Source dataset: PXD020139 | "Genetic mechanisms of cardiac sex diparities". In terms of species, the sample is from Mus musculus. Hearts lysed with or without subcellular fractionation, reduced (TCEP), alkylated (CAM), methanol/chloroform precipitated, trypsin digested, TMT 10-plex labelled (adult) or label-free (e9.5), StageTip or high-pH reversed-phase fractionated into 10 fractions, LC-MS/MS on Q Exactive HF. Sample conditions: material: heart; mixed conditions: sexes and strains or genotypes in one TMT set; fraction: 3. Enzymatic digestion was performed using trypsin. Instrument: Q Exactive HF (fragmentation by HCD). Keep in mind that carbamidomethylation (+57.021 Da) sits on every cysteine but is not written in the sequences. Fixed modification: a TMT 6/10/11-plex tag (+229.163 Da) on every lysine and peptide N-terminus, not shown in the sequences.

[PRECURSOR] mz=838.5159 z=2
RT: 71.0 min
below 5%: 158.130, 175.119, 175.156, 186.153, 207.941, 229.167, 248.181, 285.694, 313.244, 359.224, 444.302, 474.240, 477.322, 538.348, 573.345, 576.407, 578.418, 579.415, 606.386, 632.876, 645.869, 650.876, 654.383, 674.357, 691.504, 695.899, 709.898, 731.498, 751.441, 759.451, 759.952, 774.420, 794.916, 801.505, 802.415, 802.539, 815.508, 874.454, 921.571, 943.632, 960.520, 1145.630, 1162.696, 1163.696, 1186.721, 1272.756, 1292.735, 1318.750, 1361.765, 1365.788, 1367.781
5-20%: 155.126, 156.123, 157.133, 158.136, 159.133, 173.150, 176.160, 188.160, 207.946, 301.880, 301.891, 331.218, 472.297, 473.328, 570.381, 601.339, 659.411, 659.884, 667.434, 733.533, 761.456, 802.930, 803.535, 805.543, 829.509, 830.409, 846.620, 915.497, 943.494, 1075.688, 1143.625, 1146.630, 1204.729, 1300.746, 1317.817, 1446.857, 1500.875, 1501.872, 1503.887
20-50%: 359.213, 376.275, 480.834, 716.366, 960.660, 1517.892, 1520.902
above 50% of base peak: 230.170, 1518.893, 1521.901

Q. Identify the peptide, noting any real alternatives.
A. ELEDNLKK
Match probability: 0.99

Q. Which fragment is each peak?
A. 230.170: whole tag, 716.366: b4, 376.275: y1, 960.660: y4, 359.213: b1, 480.834: y4(2+), 1317.817: y7, 733.533: y2, 830.409: b5, 331.218: a1, 601.339: b3, 472.297: b2, 1204.729: y6, 829.509: parent-18(2+), 1075.688: y5, 1300.746: b7, 943.494: b6, 659.411: y7(2+), 846.620: y3, 915.497: a6, 444.302: a2, 1272.756: a7, 573.345: a3, 943.632: y4-17, 650.876: b7(2+), 802.415: a5, 538.348: y5(2+), 1186.721: y6-18

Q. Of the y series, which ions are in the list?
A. y1, y2, y3, y4, y5, y6 and y7.

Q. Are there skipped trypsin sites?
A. 1 altogether: after K7.